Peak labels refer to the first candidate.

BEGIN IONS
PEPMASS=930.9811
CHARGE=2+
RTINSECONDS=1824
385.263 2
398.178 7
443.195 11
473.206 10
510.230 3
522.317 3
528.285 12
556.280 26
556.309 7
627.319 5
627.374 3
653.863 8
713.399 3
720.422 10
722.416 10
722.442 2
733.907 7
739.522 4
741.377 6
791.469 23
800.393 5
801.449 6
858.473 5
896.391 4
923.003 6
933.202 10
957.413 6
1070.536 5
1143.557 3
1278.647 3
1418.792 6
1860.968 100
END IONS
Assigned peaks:
385.263 → y3+
522.317 → y4+
720.422 → y6+
791.469 → y7+
1418.792 → y13+
443.195 → b4+
556.280 → b5+
627.319 → b6+
1070.536 → b10+
528.285 → a5+
1860.968 → prec+
Call: [Carbamidomethyl]-AAQDIANSELAPTHPIR, 35%; alternatively none of these, 65%

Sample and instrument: The sample under study is from Arabidopsis thaliana. The sample: material: seedlings; time: 10 days; extract: anti-GFP immunoprecipitation. The enzyme used for digestion was trypsin. Spectra were recorded on timsTOF Pro using CID fragmentation.